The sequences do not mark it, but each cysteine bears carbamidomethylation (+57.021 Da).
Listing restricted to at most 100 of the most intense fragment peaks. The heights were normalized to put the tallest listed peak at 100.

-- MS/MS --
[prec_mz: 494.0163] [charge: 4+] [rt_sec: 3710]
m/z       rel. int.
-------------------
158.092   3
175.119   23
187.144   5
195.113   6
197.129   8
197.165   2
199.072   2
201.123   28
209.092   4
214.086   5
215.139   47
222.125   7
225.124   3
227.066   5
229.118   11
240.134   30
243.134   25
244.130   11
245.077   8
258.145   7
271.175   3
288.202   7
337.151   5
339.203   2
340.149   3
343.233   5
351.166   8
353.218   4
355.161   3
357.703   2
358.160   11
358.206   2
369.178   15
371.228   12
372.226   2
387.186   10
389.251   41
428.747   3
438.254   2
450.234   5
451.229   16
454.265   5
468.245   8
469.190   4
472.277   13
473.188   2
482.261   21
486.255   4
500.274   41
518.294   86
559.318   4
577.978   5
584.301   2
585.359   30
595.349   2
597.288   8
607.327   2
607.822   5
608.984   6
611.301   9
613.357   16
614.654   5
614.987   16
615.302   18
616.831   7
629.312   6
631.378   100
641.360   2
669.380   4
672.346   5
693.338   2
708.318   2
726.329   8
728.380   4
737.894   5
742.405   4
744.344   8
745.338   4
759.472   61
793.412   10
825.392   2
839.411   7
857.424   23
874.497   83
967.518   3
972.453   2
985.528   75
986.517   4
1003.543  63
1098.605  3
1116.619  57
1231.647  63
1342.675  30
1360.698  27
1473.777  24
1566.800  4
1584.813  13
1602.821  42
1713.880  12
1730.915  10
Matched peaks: 175.119 y1+, 288.202 y2+, 389.251 y3+, 518.294 y4+, 631.378 y5+, 759.472 y6+, 874.497 y7+, 1003.543 y8+, 1116.619 y9+, 1231.647 y10+, 1360.698 y11+, 1473.777 y12+, 1602.821 y13+, 1730.915 y14+, 243.134 b2+, 371.228 b3+, 500.274 b4+, 613.357 b5+, 742.405 b6+, 857.424 b7+, 1342.675 b11+, 728.380 b12++, 1584.813 b13+, 158.092 y1-NH3+, 271.175 y2-NH3+, 372.226 y3-NH3+, 428.747 y7-H2O++, 985.528 y8-H2O+, 986.517 y8-NH3+, 1098.605 y9-H2O+, 607.327 y10-H2O++, 607.822 y10-NH3++, 1713.880 y14-NH3+, 225.124 b2-H2O+, 353.218 b3-H2O+, 482.261 b4-H2O+, 595.349 b5-H2O+, 839.411 b7-H2O+, 1566.800 b13-H2O+, 215.139 a2+, 343.233 a3+, 472.277 a4+, 585.359 a5+, 201.123 int(DL-CO), 227.066 int(ED-H2O), 229.118 int(DL), 240.134 int(EK-H2O), 244.130 int(DK), 245.077 int(ED), 258.145 int(EK), 340.149 int(IED-H2O), 358.160 int(IED), 369.178 int(EKE-H2O), 387.186 int(EKE), 473.188 int(DLED), 486.255 int(LEDK)
Leading candidate: LEKEIEDLEDKLETIR, 0.99
Modified residues: none; Elemental formula: C85H145N21O32; Intensity explained: 84%; Measured neutral mass: 1972.036 Da

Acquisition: The material is from Sordaria macrospora. Sample conditions: strain: R19027 (wild type); genotype: wild type; genome: PRJNA391581; material: mycelium; time: 7 days; medium: BMM liquid medium; method: trypsin digestion, pH 8. Proteins were digested with trypsin.